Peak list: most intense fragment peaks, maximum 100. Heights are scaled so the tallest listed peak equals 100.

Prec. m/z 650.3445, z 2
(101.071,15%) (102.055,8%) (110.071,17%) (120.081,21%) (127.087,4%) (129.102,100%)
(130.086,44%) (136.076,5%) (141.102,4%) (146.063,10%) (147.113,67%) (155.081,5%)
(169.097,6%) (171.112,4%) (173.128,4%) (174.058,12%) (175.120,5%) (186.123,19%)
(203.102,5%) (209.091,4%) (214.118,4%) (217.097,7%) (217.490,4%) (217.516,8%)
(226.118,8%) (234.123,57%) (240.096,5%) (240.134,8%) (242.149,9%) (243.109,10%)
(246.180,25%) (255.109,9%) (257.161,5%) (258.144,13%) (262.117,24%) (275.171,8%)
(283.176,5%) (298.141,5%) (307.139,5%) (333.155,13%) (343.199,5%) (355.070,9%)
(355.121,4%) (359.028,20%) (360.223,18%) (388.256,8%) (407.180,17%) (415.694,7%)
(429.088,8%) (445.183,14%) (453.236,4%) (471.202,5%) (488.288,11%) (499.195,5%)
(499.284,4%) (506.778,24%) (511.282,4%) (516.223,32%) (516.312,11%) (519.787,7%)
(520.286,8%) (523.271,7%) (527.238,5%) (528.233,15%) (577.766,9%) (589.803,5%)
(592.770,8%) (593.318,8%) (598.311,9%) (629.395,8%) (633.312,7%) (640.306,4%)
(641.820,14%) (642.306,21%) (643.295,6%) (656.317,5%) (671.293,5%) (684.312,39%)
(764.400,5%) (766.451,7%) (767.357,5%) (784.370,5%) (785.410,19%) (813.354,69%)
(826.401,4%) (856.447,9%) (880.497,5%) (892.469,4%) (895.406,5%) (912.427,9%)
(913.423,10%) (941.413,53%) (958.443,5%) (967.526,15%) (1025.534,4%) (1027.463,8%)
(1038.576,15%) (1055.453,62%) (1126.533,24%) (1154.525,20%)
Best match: NFASNHIQLQK - 0.99
Mods: none; Chemical formula: C57H90N18O17; Matched intensity: 42%; Taxon: Mus musculus; Precursor neutral mass: 1298.674 Da
Identified fragments:
147.11 y1+
275.17 y2+
388.26 y3+
516.31 y4+
629.40 y5+
766.45 y6+
880.50 y7+
967.53 y8+
1038.58 y9+
519.79 y9++
593.32 y10++
262.12 b2+
333.16 b3+
671.29 b6+
784.37 b7+
912.43 b8+
129.10 y1-H2O+
130.09 y1-NH3+
257.16 y2-H2O+
258.14 y2-NH3+
499.28 y4-NH3+
516.22 b5-H2O+
895.41 b8-NH3+
234.12 a2+
643.30 a6+
641.82 precursor-NH3++
101.07 imm Q
110.07 imm H
120.08 imm F
520.29 y9++ isotope
913.42 b8+ isotope

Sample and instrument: Sample organism: Mus musculus. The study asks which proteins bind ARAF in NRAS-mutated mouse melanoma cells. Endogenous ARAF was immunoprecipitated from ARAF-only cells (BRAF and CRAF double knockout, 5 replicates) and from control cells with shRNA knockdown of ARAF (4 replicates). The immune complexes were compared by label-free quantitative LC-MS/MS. Sample details: strain: NRAS-mutated mouse melanoma cells; material: cultured melanoma cells; medium: HAM F-12 with 10% fetal bovine serum; extract: anti-ARAF immunoprecipitation, on-bead tryptic digest. Proteins were proteolysed with trypsin. Acquired on Q Exactive HF-X with HCD.